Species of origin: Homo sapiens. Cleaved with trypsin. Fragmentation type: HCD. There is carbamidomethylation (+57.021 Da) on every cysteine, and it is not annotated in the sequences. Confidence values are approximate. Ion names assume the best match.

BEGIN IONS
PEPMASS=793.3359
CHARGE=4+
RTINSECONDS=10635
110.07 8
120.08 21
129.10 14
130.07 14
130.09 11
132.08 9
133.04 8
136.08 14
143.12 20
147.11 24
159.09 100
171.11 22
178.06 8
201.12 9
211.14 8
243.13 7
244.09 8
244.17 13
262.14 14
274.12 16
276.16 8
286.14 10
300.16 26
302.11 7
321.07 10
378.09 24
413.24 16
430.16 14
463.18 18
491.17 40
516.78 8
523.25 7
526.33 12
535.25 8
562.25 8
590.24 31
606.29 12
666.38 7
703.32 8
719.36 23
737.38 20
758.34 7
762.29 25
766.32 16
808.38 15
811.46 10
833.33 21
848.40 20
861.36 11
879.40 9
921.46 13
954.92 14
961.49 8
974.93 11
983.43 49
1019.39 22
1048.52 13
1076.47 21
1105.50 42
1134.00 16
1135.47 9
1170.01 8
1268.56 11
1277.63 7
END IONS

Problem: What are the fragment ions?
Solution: 147.11 [y1 +K], 262.14 [y2 +D], 535.25 [y4 +CL], 606.29 [y5 +A], 766.32 [y6 +C], 879.40 [y7 +L], 1105.50 [y9 +PE], 1268.56 [y10 +Y], 703.32 [y11^2 +H], 954.92 [y15^2], 983.43 [y16^2 +G], 1076.47 [y17^2 +W], 1134.00 [y18^2 +D], 321.07 [b2 +CC], 378.09 [b3 +G], 491.17 [b4 +L], 590.24 [b5 +V], 762.29 [b7 +N[Deamidated]G], 833.33 [b8 +A], 1019.39 [b10 +AD], 129.10 [y1-H2O], 130.09 [y1-NH3], 758.34 [y12-H2O^2], 974.93 [y16-NH3^2], 133.04 [a1], 463.18 [a4], 562.25 [a5], 143.12 [internal GL-CO], 171.11 [internal GL], 243.13 [internal EL], 244.09 [internal N[Deamidated]GA], 274.12 [internal LC], 302.11 [internal DW], 110.07 [immonium H], 120.08 [immonium F], 136.08 [immonium Y], 159.09 [immonium W]

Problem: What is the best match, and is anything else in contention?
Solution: CCGLVN[Deamidated]GAADWGNNFQHYPELCACLDK
Certainty: 0.99

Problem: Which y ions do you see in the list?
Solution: y1, y2, y4, y5, y6, y7, y9, y10, y11, y15, y16, y17 and y18.